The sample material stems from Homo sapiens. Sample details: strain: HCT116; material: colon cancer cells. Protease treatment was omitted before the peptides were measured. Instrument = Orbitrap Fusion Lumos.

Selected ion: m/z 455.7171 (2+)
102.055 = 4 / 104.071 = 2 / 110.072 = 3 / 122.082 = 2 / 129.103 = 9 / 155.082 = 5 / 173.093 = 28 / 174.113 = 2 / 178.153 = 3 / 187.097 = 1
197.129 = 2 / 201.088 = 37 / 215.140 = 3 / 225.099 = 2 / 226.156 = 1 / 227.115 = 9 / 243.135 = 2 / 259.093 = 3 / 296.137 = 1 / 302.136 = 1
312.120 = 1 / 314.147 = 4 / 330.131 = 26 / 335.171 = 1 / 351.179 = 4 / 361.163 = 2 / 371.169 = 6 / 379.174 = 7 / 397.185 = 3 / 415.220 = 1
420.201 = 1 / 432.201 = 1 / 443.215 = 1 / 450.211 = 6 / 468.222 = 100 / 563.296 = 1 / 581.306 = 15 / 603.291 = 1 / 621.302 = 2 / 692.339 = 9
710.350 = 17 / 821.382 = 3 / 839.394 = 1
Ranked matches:
1) AEELPGSHA	near certain
Formula: C38H59N11O15; Calculated mass: 909.4192 Da; Error: +0.5 ppm; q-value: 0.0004; Source protein: Eukaryotic translation initiation factor 3 subunit B (EIF3B, P55884); Position in protein: 89-97; Protein's organism: Homo sapiens; Neutral mass: 909.420 Da; Residues whose order the peaks leave open: none
Assignments:
y2: 227.12
y3: 314.15
y4: 371.17
y5: 468.22
y6: 581.31
y7: 710.35
y8: 839.39
y8++: 420.20
b2: 201.09
b3: 330.13
b4: 443.22
b8: 821.38
y3-H2O: 296.14
y5-H2O: 450.21
y6-H2O: 563.30
y7-H2O: 692.34
b3-H2O: 312.12
a2: 173.09
a3: 302.14
a4: 415.22
int PG: 155.08
int EL-CO: 215.14
int SH: 225.10
int EL: 243.14
int EE: 259.09
int PGSH: 379.17
E immonium: 102.06
H immonium: 110.07